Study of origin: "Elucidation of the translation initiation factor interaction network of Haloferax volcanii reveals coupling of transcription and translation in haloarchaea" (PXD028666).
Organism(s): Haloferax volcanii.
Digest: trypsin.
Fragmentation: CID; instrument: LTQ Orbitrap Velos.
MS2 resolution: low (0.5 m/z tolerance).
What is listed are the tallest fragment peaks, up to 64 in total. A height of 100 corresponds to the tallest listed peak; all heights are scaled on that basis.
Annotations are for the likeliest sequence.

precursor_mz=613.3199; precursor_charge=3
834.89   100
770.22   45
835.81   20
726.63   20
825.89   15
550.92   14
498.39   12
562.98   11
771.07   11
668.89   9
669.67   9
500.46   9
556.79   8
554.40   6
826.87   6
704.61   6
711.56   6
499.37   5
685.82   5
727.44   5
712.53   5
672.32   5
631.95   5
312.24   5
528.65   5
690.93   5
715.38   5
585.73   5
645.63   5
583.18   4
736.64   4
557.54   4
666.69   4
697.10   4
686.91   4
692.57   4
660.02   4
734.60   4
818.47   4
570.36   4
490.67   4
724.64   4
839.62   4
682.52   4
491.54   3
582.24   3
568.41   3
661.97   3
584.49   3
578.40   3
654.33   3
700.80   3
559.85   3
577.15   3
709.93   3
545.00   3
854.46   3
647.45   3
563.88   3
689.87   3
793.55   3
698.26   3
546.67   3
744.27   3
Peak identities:
ion	m/z
y(14)++	834.89
y(13)++	770.22
y(12)++ or y(6)	726.63
y(14)-H2O+++	550.92
y(4)	498.39
y(9)++	562.98
y(11)++	668.89
b(9)++	500.46
y(4) isotope	499.37
y(2)	312.24
y(7)	839.62
Shortlist:
- AVESDLVERLLDGEHR - 98%
Modified residues: none | Elemental formula: C77H128N24O28 | Theoretical neutral mass: 1836.9330 Da | Matched intensity: 48% | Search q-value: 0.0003 | Protein match: Methylmalonyl Co-A mutase-associated GTPase MeaB (meaB, A0A558G8S4) | Protein positions: 4-19 | Protein's organism: Haloferax volcanii | Stretches of unproven order: A1-V2, S4-D5, L6-V7, E8-R9, L10-D12, G13-E14, H15-R16